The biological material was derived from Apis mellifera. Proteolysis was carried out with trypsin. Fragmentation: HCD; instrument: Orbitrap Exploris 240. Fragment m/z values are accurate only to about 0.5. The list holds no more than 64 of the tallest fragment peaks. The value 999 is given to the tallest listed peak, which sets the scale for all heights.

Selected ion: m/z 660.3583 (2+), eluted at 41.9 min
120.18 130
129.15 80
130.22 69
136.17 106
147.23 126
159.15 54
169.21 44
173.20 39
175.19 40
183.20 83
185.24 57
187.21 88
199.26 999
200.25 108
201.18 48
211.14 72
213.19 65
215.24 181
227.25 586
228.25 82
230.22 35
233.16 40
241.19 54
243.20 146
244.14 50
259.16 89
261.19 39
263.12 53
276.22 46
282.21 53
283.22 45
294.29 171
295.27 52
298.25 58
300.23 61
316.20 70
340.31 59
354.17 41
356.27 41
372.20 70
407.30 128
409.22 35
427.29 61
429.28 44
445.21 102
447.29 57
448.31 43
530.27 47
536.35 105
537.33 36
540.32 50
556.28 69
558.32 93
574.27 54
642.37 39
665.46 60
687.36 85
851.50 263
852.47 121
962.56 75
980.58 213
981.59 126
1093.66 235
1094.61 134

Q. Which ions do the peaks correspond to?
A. 147.23 (y1), 294.29 (y2), 407.30 (y3), 536.35 (y4), 665.46 (y5), 851.50 (y7), 980.58 (y8), 1093.66 (y9), 227.25 (b2), 340.31 (b3), 129.15 (y1-H2O), 276.22 (y2-H2O), 962.56 (y8-H2O), 199.26 (a2), 120.18 (immonium F), 537.33 (y4 iso1), 852.47 (y7 iso1), 981.59 (y8 iso1), 1094.61 (y9 iso1)

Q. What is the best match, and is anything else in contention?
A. LLLEGEEELFK
Conf.: near certain